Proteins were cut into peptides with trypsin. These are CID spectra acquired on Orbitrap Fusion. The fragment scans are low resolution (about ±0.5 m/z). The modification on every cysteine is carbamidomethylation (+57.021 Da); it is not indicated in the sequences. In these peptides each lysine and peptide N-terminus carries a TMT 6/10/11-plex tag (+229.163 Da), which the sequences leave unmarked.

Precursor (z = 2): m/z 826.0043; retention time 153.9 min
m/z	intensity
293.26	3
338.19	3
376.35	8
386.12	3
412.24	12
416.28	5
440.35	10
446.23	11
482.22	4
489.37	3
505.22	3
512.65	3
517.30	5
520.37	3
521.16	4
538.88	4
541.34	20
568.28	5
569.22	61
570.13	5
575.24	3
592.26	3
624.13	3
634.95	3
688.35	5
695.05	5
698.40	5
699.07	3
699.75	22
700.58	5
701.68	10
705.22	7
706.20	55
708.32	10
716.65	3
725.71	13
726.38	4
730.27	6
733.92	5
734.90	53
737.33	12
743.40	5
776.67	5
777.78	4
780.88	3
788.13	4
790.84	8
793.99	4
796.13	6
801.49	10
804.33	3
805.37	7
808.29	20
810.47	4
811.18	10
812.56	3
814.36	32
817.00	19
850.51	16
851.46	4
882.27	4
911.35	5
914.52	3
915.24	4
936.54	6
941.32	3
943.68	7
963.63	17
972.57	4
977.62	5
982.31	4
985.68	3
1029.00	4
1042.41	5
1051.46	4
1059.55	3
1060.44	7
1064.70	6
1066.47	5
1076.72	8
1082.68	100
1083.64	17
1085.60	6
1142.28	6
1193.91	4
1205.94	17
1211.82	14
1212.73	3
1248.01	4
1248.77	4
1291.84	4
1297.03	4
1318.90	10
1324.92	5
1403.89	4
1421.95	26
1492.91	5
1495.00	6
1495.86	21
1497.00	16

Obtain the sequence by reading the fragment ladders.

Precursor neutral mass is 1649.994 Da (m/z 826.0043, charge state 2+).

Series: y; read from: C-terminus; start: water plus a proton (19.018):
y? 446.23: +427.21 = an unread stretch
y? 575.24: +129.01 = E
y? 688.35: +113.11 = L/I
y? 801.49: +113.14 = L/I
y? 914.52: +113.03 = L/I
y? 985.68: +71.16 = A
y? 1082.68: +97.00 = P
y? 1211.82: +129.14 = E
y? 1324.92: +113.10 = L/I
End of the y ladder to MH+: 326.08 = P with the terminal +229.16

We read the b series from the N-terminus, starting from a proton (1.007):
b2 440.35: +439.34 = possibly L/I + P, after taking off the terminal +229.16 (order not shown)
b3 569.22: +128.87 = E
b5 737.33: +168.11 = possibly A + P (order not shown)
b6 850.51: +113.18 = L/I
b7 963.63: +113.12 = L/I
b8 1076.72: +113.09 = L/I
b9 1205.94: +129.22 = E
b10 1318.90: +112.96 = L/I
Delta (MH+ - H2O - last b): 314.09 = possibly Q + W (order not shown)

These singly charged ions give only part of the sequence: PLEPALLLEL[314.09]. L = Leu or Ile.

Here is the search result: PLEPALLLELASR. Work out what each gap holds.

- ASR: calculated 314.170, observed 314.09
Its calculated mass is 1649.992 Da, and the precursor gives 1649.994.

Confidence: 0.99
What each peak is: a2 412.24 | b2 440.35 | y4 446.23 | a3 541.34 | b3 569.22 | b3+i 570.13 | y5 575.24 | y6 688.35 | b5 737.33 | y7 801.49 | parent-H2O^2 817.00 | b6 850.51 | b6+i 851.46 | y8 914.52 | b7 963.63 | y9 985.68 | y10-H2O 1064.70 | b8 1076.72 | y10 1082.68 | y10+i 1083.64 | b9 1205.94 | y11 1211.82 | y11+i 1212.73 | b10 1318.90 | y12 1324.92